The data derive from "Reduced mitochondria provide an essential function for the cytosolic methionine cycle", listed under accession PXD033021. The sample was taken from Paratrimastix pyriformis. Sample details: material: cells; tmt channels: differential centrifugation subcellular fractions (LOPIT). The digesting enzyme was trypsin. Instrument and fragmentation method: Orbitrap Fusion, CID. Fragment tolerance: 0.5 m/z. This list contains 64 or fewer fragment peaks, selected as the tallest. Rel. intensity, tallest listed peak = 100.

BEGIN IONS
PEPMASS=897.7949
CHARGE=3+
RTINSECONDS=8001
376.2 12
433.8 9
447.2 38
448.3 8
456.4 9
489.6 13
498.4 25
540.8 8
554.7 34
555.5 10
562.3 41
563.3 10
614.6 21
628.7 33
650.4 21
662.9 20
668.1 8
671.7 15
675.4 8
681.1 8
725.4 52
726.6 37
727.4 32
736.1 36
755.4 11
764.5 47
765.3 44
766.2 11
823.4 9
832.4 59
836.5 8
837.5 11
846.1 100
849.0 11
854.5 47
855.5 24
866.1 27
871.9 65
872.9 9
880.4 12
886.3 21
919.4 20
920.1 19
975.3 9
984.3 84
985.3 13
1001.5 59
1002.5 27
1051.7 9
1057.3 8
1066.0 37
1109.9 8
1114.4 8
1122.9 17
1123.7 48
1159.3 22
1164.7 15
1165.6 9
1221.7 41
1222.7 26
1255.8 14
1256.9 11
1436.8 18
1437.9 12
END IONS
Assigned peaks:
- 376.2: y1
- 433.8: b6++
- 447.2: y2
- 448.3: y2 isotope
- 456.4: b2
- 498.4: b7++
- 554.7: b8++
- 562.3: y3
- 563.3: y3 isotope
- 628.7: b9++
- 650.4: b4
- 662.9: b10-H2O++
- 675.4: y9++
- 725.4: y4
- 736.1: b11++
- 755.4: b12-H2O++
- 764.5: b12++
- 836.5: y5-H2O
- 846.1: b13++
- 849.0: y12++
- 854.5: y5
- 855.5: y5 isotope
- 919.4: b14++
- 984.3: b15++
- 1001.5: y6
- 1002.5: y6 isotope
- 1066.0: b16++
- 1122.9: b17++
- 1164.7: y7
- 1165.6: y7 isotope
- 1221.7: y8
- 1222.7: y8 isotope
- 1255.8: b9
- 1256.9: b9 isotope
- 1436.8: y10
- 1437.9: y10 isotope
Interpretation: [TMT6plex]-LIGHN[Deamidated]TELFSQGYFEYDAK[TMT6plex]
Match confidence: 98%
Alternatives: none
Chemical formula: C119[13C]8H185N25[15N]2O37
Theoretical neutral mass: 2690.3634 Da
Precursor error: -0.2 ppm
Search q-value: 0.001